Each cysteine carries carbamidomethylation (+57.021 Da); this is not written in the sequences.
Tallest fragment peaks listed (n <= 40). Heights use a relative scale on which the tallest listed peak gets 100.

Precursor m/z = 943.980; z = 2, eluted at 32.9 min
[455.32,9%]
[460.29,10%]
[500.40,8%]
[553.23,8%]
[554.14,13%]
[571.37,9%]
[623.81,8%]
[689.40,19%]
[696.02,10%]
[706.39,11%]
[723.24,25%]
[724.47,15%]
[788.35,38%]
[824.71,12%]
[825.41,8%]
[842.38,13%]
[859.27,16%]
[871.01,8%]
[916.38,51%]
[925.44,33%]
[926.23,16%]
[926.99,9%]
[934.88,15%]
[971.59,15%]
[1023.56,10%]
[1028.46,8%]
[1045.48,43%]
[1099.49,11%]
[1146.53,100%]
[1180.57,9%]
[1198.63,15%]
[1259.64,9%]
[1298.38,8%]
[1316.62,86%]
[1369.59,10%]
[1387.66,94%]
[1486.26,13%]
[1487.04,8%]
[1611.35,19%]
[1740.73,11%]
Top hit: AGSNAVAGLTEGAVNDAIEK
Estimated confidence: very strong
PTMs: none; Matched intensity: 75%; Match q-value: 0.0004; Measured neutral mass: 1885.945 Da; Specificity: one end was not made by the enzyme
Assigned peaks: 460.29 -> y4+; 553.23 -> b7-H2O+; 554.14 -> b7-NH3+; 571.37 -> b7+; 689.40 -> y6+; 723.24 -> b9-H2O+; 788.35 -> y7+; 825.41 -> b10-NH3+; 842.38 -> b10+; 859.27 -> y8+; 871.01 -> y18-H2O++; 916.38 -> y9+; 934.88 -> parent-H2O++; 1028.46 -> b12+; 1045.48 -> y10+; 1099.49 -> b13+; 1146.53 -> y11+; 1180.57 -> b14-H2O+; 1198.63 -> b14+; 1259.64 -> y12+; 1316.62 -> y13+; 1369.59 -> y14-H2O+; 1387.66 -> y14+; 1740.73 -> b19+

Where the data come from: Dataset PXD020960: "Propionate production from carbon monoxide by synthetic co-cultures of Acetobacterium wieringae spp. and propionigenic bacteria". Species in the dataset: Acetobacterium wieringae and Anaerotignum neopropionicum DSM 3847. Experimental condition: strain: Acetobacterium wieringae strain JM + Anaerotignum neopropionicum DSM 3847; material: cell pellet; treatment: carbon monoxide with 20 mM acetate; medium: basal medium with 1 mM formate, 0.1 g/L yeast extract, 20 mM acetate, CO/N2/CO2 (50:30:20) headspace; time: day 15; extract: SDS lysate, in-gel trypsin digest; fraction: gel slice 1. The protease here was trypsin. Which instrument and fragmentation? LTQ Orbitrap and CID. Fragment tolerance: 0.5 m/z.